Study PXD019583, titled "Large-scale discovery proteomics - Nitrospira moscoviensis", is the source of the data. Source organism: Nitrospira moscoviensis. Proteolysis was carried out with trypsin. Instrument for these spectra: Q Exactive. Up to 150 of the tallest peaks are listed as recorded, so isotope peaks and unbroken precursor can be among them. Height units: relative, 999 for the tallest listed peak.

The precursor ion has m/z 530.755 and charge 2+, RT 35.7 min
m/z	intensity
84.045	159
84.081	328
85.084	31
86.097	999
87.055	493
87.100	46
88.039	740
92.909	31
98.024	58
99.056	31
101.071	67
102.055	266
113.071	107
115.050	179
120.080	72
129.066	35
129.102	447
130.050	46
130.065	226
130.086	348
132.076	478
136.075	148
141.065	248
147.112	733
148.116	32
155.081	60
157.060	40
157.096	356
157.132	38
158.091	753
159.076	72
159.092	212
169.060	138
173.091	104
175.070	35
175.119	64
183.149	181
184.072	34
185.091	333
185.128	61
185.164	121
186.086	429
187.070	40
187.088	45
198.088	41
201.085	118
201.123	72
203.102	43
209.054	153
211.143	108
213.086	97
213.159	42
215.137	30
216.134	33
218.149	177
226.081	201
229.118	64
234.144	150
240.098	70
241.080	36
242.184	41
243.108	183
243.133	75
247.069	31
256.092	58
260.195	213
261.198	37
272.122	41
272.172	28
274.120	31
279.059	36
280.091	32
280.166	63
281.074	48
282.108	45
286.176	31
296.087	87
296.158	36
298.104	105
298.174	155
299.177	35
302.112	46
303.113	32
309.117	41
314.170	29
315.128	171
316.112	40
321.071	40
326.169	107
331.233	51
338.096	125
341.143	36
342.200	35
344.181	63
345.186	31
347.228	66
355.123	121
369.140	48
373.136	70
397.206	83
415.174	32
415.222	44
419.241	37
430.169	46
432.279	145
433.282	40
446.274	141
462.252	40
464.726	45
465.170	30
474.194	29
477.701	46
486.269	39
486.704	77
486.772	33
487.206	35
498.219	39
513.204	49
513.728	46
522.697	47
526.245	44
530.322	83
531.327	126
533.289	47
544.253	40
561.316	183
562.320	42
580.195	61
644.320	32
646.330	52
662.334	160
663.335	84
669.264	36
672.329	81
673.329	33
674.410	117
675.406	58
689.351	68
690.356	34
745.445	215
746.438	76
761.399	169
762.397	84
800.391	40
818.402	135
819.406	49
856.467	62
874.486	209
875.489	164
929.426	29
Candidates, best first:
1. NQEQDWLK	very strong, 99%
Chemical formula: C46H69N13O16 | Calculated monoisotopic mass: 1059.4985 Da | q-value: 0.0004 | Observed mass: 1059.495 Da | Order not shown by the fragments: N1-Q2, Q4-D5
Ions assigned: Imm-L/I (86.097); Imm-D (88.039); y1 (147.112); a1 (87.055); y1-18 (129.102); y1-17 (130.086); Imm-K-17 (84.081); Imm-E (102.055); y2 (260.195); Imm-W (159.092); b2-17 (226.081); b2 (243.108); Imm-E-18 (84.045); y3 (446.274); y6 (818.402); b3-17 (355.123); y5-17 (672.329); int(EQD) (373.136); y5 (689.351); Imm-Q (101.071); y6 M+1 (819.406); int(QDW) (430.169); Imm-L/I M+1 (87.100); y7-18^2 (464.726); y2-18 (242.184); y6-18 (800.391); y2 M+1 (261.198); y5 M+1 (690.356); y5-17 M+1 (673.329); y1 M+1 (148.116); Imm-K-17 M+1 (85.084); y7-17 (929.426)
Likely co-fragmented peptide: NAEALETLAK (2+), giving b2 (186.086); y2 (218.149); b3 (315.128); y3 (331.233); y4 (432.279); y6 (674.410); y7 (745.445); y8 (874.486)